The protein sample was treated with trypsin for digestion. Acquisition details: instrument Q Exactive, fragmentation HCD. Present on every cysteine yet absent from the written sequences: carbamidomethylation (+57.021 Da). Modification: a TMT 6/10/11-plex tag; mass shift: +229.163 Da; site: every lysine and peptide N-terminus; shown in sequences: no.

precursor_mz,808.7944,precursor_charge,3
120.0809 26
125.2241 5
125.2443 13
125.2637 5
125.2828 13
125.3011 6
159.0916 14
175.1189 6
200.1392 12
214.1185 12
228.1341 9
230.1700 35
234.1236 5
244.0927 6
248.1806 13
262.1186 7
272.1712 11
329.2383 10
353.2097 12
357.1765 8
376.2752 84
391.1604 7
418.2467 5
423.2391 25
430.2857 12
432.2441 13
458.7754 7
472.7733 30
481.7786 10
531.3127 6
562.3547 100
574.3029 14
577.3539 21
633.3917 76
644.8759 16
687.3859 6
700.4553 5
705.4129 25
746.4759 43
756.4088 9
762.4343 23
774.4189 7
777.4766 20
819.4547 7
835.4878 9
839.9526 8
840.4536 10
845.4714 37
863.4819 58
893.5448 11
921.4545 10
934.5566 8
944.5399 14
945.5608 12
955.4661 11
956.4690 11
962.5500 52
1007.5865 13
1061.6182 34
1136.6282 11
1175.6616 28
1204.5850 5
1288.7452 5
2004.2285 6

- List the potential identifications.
  VTFQGTVVNIENFLAWK (confident)

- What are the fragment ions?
  120.0809 → imm(F)
159.0916 → imm(W)
200.1392 → int(NI-CO)
214.1185 → int(VN)
228.1341 → int(NI)
230.1700 → intact tag
234.1236 → int(NF-CO)
244.0927 → int(EN)
262.1186 → int(NF)
329.2383 → b1
357.1765 → int(NIE)
376.2752 → y1
391.1604 → int(ENF)
430.2857 → b2
562.3547 → y2
577.3539 → b3
633.3917 → y3
705.4129 → b4
746.4759 → y4
762.4343 → b5
835.4878 → a6
845.4714 → b6-H2O
863.4819 → b6
893.5448 → y5
934.5566 → a7
944.5399 → b7-H2O
962.5500 → b7
1007.5865 → y6
1061.6182 → b8
1136.6282 → y7
1175.6616 → b9
1288.7452 → b10

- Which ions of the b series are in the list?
  b1, b2, b3, b4, b5, b6, b7, b8, b9 and b10.